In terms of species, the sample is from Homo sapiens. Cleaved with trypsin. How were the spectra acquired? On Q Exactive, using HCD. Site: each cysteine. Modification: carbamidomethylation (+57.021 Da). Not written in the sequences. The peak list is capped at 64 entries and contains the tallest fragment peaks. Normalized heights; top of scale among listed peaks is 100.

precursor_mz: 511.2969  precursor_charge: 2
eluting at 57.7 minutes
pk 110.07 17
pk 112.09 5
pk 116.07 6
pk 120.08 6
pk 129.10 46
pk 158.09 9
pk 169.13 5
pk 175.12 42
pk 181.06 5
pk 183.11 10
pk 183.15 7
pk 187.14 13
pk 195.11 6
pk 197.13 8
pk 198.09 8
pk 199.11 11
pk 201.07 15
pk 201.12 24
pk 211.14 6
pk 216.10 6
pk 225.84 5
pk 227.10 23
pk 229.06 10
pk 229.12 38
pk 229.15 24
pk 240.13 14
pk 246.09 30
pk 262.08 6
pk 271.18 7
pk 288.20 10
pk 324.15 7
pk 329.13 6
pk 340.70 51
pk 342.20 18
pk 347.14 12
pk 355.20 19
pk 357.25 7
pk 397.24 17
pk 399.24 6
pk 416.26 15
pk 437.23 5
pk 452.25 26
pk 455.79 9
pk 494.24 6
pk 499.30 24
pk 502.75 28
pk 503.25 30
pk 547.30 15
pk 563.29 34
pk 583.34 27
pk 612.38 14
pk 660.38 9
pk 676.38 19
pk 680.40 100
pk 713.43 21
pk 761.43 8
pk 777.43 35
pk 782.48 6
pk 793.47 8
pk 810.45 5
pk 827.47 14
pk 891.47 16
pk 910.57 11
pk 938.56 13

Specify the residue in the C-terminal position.
Leucine or isoleucine, L/I.

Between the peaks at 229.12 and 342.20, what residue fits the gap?
Observed difference: 113.08. Matching residue: leucine or isoleucine (L/I). Residue mass: 113.08.

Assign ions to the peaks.
201.12 a2, 211.14 y2-H2O, 229.12 b2, 229.15 y2, 324.15 int. PPE, 340.70 y6++, 342.20 b3, 355.20 int. PEK, 357.25 y3, 397.24 y7++, 452.25 int. PPEK, 583.34 y5, 680.40 y6

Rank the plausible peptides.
{"LDLPPEKPL": "99%"}

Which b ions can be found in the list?
b2 and b3.

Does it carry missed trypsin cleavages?
The peptide contains none.

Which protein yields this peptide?
Bromodomain-containing protein 7 (BRD7, Q9NPI1), residues 113 to 121.